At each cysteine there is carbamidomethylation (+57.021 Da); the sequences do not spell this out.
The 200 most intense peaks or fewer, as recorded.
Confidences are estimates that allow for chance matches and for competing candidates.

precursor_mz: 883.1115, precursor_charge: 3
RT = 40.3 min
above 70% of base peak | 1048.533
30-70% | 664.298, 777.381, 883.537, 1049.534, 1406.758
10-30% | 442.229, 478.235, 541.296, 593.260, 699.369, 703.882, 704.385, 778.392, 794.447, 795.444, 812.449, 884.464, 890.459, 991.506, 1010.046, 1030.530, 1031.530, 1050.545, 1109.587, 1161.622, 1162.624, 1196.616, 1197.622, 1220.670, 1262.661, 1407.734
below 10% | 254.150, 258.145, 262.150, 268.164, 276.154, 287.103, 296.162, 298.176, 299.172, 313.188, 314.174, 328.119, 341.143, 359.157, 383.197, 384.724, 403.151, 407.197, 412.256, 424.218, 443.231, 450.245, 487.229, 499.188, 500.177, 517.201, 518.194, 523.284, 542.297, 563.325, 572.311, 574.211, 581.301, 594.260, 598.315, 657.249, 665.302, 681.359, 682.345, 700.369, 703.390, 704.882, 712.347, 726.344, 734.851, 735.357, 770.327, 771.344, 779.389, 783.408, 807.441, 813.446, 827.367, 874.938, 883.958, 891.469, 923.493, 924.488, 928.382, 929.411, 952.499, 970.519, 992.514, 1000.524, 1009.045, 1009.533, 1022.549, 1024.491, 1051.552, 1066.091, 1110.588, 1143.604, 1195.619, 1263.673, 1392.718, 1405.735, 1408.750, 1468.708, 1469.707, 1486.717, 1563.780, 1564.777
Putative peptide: EIAQVGTISANGDETIGTIIADAMEK
Estimated confidence: 0.99
Not ruled out: none
Modified residues: none
Theoretical neutral mass: 2646.3058 Da
Intensity explained: 61%
Cleavages seen: 20 of 25
Protein's organism: Myxococcus xanthus
Neutral mass: 2646.313 Da
Order not shown by the fragments: E1-A3, G12-E14, E25-K26
Ion assignments:
y2-H2O	258.145
y2	276.154
b3-H2O	296.162
int(AQV)	299.172
int(IAQ)	313.188
b3	314.174
y3	407.197
int(IAQV)	412.256
b4-H2O	424.218
b4	442.229
b4+i	443.231
y4	478.235
b5-H2O	523.284
b5	541.296
b5+i	542.297
y11-H2O²⁺	572.311
b6-NH3	581.301
y5	593.260
y5+i	594.260
b6	598.315
y6	664.298
y6+i	665.302
b7-H2O	681.359
b7-NH3	682.345
b7	699.369
b7+i	700.369
y7	777.381
y7+i	778.392
y7+2i	779.389
b8-H2O	794.447
b8-H2O+i	795.444
b8	812.449
b8+i	813.446
y17²⁺	874.938
y8	890.459
y8+i	891.469
b10-H2O	952.499
b10	970.519
y9	991.506
y9+i	992.514
y10-H2O	1030.530
y10-H2O+i	1031.530
y10	1048.533
y10+i	1049.534
y10+2i	1050.545
y10+3i	1051.552
y11-H2O	1143.604
y11	1161.622
y11+i	1162.624
y12	1262.661
y12+i	1263.673
b15-H2O	1468.708
b15-H2O+i	1469.707
b15	1486.717
y15	1563.780
y15+i	1564.777

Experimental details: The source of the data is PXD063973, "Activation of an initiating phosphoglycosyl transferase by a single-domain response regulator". The sample analysed here came from Myxococcus xanthus DK 1622. The sample: strain: DK1622 background; material: cells. Proteolytic enzyme: trypsin. Spectra were recorded on Orbitrap Exploris 480 using HCD fragmentation.